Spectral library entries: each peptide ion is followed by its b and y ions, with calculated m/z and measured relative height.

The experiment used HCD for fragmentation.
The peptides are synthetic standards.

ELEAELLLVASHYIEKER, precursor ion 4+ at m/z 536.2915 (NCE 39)
175.1190 26.00 y1+
243.1339 28.00 b2+
304.1616 6.00 y2+
372.1765 7.00 b3+
411.2192 2.00 y10+++
419.2269 3.00 y6++
432.2565 18.01 y3+
443.2137 14.00 b4+
487.7563 50.00 y7++
531.2723 50.98 y8++
561.2991 24.00 y4+
566.7909 79.98 y9++
572.2562 16.00 b5+
616.3251 100.00 y10++
672.8671 64.99 y11++
674.3832 60.01 y5+
685.3403 15.00 b6+
729.4092 30.00 y12++
785.9512 10.00 y13++
798.4244 4.00 b7+
837.4465 85.99 y6+
850.4725 2.00 y14++
974.5054 20.00 y7+
1061.5375 25.00 y8+
1132.5746 34.01 y9+
1231.6429 9.00 y10+
1344.7271 2.00 y11+

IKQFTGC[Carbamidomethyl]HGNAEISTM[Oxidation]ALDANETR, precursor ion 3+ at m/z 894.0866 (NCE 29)
175.1190 18.99 y1+
242.1863 31.01 b2+
276.1666 31.01 y2+
370.2449 24.00 b3+
515.2504 9.00 b9++
519.2521 12.00 y4+
572.2719 14.00 b10++
590.2892 58.98 y5+
607.7904 17.00 b11++
672.3117 100.00 b12++
705.3162 91.99 y6+
728.8537 43.99 b13++
772.3698 15.00 b14++
818.4003 62.99 y7+
822.8936 15.00 b15++
889.4374 100.00 y8+
931.9298 9.00 b17++
972.4720 26.00 b8+
1036.4728 29.00 y9+
1137.5205 32.01 y10+
1138.5254 14.00 b21++
1156.0076 25.00 y21++
1220.0369 18.99 y22++
1224.5525 64.99 y11+
1337.6366 20.00 y12+
1343.6161 24.00 b12+
1456.7002 13.00 b13+

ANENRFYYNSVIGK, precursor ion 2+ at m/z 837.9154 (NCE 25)
147.1128 18.60 y1+
204.1343 100.00 y2+
317.2183 94.19 y3+
416.2867 10.47 y4+
503.3188 12.79 y5+
585.2739 6.98 b5+
586.7596 8.14 b9++
617.3617 10.47 y6+
630.2756 48.83 b10++
679.8098 18.60 b11++
680.8541 46.51 y11++
732.3423 8.14 b6+
736.3519 9.30 b12++
745.3754 6.98 y12++
764.8626 8.14 b13++
780.4250 13.95 y7+
895.4057 25.59 b7+
943.4883 8.14 y8+
1058.4690 16.28 b8+
1090.5568 5.81 y9+
1172.5120 13.95 b9+
1259.5439 16.28 b10+
1358.6124 76.76 b11+
1471.6964 54.64 b12+
1528.7179 10.47 b13+